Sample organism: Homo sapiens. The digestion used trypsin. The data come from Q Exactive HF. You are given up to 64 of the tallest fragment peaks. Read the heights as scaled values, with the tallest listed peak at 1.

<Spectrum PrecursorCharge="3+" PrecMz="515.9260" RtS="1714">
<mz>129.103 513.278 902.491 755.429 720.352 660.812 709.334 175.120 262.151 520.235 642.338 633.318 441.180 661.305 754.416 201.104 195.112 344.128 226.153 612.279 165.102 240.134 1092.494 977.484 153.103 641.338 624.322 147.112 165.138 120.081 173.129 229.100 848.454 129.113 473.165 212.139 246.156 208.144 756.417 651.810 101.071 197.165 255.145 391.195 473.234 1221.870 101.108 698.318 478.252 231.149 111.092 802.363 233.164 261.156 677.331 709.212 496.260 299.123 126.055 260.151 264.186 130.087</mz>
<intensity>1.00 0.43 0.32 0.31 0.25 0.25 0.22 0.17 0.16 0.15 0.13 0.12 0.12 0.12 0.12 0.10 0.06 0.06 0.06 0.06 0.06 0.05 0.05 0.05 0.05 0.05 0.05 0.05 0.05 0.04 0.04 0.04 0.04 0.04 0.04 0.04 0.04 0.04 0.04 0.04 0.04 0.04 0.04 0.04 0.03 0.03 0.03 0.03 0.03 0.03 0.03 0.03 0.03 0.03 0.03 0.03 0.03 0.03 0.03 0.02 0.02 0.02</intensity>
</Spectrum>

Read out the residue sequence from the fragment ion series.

The 3+ precursor at m/z 515.9260 corresponds to a neutral mass of 1544.756 Da.

y ladder from the C-terminus, baseline water + proton = 19.018:
y1 175.120: +156.102 = R
y2 262.151: +87.031 = S
y3 391.195: +129.044 = E
y4 520.235: +129.040 = E
y5 633.318: +113.083 = L/I
y6 720.352: +87.034 = S
y7 848.454: +128.102 = K
y8 977.484: +129.030 = E
The whole peptide (MH+) lies 568.28 above the last y ion, matching unidentified residues

For the b series, read from the N-terminus and start from a proton (1.007):
b2 226.153: +225.146 = a gap consistent with K + P
b 698.318: +472.165 = unidentified residues

Across the two ladders, b 226.153 to the complement of y 977.484: 343.13 = unidentified residues

Combined: [225.146 Da][343.13 Da]EKSLEESR. These steps give only the mass of each gap. Leu and Ile weigh the same, so both are written L.

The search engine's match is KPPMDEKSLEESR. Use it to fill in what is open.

225.146: KP, 225.148 by calculation
343.13: PMD, 343.120 by calculation
The whole peptide comes to 1544.750 Da, against 1544.756 measured.

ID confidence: 0.99
Fragment matches:
y1: 175.120
y2: 262.151
y3: 391.195
y4: 520.235
y5: 633.318
y6: 720.352
y7: 848.454
y8: 977.484
y10(2+): 612.279
y11(2+): 660.812
y12(2+): 709.334
b2: 226.153
b6: 698.318
y11-H2O(2+): 651.810
b2-H2O: 208.144
b3-H2O(2+): 153.103
b12-H2O(2+): 677.331
a1: 101.108
int PMD: 344.128
int PPMD: 441.180
immonium R: 129.113